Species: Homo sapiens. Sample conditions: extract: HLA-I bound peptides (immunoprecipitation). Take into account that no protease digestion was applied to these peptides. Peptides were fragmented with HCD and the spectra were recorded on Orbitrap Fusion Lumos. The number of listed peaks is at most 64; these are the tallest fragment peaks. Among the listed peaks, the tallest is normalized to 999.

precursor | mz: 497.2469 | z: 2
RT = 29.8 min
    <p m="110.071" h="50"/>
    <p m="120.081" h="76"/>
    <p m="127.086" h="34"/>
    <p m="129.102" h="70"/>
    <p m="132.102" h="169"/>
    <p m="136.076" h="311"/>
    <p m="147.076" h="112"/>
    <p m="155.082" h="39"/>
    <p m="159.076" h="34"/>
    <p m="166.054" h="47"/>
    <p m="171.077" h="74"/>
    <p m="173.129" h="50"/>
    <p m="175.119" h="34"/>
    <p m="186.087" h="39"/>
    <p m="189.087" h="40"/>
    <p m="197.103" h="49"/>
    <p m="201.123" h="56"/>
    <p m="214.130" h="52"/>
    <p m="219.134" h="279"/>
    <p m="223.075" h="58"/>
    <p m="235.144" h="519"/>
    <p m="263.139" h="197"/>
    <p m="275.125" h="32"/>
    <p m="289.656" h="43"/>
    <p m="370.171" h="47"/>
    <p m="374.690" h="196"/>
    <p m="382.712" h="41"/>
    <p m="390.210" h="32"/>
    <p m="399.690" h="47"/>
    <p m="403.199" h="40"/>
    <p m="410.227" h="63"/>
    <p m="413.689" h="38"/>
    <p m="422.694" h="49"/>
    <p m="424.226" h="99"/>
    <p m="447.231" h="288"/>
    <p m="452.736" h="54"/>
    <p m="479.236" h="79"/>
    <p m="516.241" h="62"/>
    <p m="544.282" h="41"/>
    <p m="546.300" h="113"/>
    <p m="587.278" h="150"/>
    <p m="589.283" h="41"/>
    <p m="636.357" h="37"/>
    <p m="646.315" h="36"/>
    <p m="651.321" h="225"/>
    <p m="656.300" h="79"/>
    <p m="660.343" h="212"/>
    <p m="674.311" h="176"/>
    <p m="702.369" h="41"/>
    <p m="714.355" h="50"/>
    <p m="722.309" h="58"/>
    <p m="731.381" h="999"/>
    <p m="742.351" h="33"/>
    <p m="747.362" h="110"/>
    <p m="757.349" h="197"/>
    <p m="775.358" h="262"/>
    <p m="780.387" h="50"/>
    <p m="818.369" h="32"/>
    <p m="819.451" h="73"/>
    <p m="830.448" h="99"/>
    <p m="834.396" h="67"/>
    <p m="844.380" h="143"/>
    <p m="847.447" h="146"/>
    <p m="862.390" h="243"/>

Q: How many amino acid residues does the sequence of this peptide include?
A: 9 residues in total.

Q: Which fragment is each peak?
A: 132.10 is y1 +L | 219.13 is y2 +S | 516.24 is b4 | 587.28 is b5 +A | 674.31 is b6 +S | 775.36 is b7 +T | 862.39 is b8 +S | 201.12 is y2-H2O | 589.28 is y6-H2O | 370.17 is b3-NH3 | 656.30 is b6-H2O | 757.35 is b7-H2O | 844.38 is b8-H2O | 422.69 is b8-H2O^2 | 646.32 is a6 | 747.36 is a7 | 834.40 is a8

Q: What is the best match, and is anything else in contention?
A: TREEASTSL (99%)
Probable second peptide in the scan: YVANVGTNR, charge 2, m/z 497.26; its peaks: 175.12 is y1 | 263.14 is b2 | 390.21 is y3 | 447.23 is y4 | 546.30 is y5 | 660.34 is y6 | 731.38 is y7 | 830.45 is y8